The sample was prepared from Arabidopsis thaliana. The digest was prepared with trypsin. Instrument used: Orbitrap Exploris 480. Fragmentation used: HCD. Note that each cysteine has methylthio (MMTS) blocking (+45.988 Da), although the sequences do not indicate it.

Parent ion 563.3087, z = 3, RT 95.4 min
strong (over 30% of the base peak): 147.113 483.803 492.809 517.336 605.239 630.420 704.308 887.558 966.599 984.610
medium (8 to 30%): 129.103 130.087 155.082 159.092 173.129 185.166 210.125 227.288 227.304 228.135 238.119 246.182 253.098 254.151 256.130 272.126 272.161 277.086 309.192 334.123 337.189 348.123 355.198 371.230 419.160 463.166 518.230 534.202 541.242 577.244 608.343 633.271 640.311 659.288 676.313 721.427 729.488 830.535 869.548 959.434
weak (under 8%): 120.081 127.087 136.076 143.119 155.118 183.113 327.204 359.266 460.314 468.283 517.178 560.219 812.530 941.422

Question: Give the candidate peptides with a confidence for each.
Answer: WM[Oxidation]EAAVPGTVLGTLVK
Conf.: 98%
Other candidates: none in contention

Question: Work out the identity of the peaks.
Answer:
127.087 internal PG-CO
129.103 y1-H2O
130.087 y1-NH3
147.113 y1
155.082 internal PG
159.092 immonium W
238.119 internal PGT-H2O
246.182 y2
254.151 internal VPG
256.130 internal PGT
272.126 internal EAA
272.161 internal LGT
277.086 internal M[Oxidation]E
334.123 b2
348.123 internal M[Oxidation]EA
355.198 internal VPGT
359.266 y3
371.230 internal GTVL
419.160 internal M[Oxidation]EAA
460.314 y4
463.166 b3
468.283 internal PGTVL
483.803 y10-H2O++
492.809 y10++
517.336 y5
534.202 b4
541.242 b5-CH4SO
577.244 a5
605.239 b5
630.420 y6
640.311 b6-CH4SO
676.313 a6
704.308 b6
729.488 y7
812.530 y8-H2O
830.535 y8
869.548 y9-H2O
887.558 y9
941.422 b9-H2O
959.434 b9
966.599 y10-H2O
984.610 y10